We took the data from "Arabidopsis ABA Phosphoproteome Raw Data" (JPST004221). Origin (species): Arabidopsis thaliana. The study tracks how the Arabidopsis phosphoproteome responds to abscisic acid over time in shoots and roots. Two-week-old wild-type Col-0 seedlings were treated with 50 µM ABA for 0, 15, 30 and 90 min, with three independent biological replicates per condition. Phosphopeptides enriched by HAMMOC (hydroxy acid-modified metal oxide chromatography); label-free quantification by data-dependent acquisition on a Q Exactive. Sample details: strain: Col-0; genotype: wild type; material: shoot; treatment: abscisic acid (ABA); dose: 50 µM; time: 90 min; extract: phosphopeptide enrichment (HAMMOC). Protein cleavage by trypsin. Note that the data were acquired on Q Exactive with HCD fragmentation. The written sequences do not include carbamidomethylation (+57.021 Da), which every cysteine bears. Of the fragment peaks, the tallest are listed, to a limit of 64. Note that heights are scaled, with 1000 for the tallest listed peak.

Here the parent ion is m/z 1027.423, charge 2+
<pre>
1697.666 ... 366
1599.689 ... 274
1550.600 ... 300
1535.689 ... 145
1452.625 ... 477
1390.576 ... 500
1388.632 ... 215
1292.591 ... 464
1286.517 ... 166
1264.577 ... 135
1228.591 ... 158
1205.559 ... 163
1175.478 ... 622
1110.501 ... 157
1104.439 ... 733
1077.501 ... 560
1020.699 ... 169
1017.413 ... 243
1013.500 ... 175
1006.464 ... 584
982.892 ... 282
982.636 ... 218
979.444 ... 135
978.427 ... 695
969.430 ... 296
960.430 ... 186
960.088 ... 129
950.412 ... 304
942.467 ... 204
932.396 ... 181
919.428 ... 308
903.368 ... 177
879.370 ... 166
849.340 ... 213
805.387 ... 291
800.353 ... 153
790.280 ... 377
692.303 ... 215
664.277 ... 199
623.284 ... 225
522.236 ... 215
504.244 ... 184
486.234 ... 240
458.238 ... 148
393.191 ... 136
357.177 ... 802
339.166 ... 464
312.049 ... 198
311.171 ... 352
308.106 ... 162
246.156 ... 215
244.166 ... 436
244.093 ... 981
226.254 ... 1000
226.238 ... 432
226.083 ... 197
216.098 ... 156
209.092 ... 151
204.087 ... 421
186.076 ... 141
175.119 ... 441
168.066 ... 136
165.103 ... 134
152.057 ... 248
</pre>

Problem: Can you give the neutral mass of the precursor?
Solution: With 1.00728 as the proton mass, (m/z − 1.00728) × 2 = 2052.831 Da.

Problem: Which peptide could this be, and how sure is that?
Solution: ENIFCSQASNLS(ph)TEM(ox)AR 0.95; alternatively ENIFCSQASNLST(ph)EM(ox)AR 0.05

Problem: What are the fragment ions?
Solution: b2 244.093; b3 357.177; y9 1104.439; parent-H3PO4++ 978.427; y10 1175.478; y9-H3PO4 1006.464; y10-H3PO4 1077.501; y12 1390.576; y13-H3PO4 1452.625; b3-H2O 339.166; y12-H3PO4 1292.591; y1 175.119; y6 790.280; y14 1697.666; y8-H3PO4 919.428; b8 950.412; y13 1550.600; y7-H3PO4 805.387; y14-H3PO4 1599.689; y8 1017.413; b4-H2O 486.234; y5 623.284; y2 246.156; y4 522.236; y6-H3PO4 692.303; y14++ 849.340; b5 664.277; b2-H2O 226.083; b4 504.244; b8-H2O 932.396; y7 903.368; b7 879.370; y11-NH3 1286.517; y11-H3PO4 1205.559; int FC 308.106; a2 216.098; y14-H3PO4++ 800.353; y4-CH4SO 458.238; y3 393.191; b11 1264.577

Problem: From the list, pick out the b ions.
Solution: b2, b3, b4, b5, b7, b8 and b11.

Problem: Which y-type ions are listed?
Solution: y1, y2, y3, y4, y5, y6, y7, y8, y9, y10, y12, y13 and y14.

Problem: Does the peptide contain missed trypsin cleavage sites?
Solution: None present.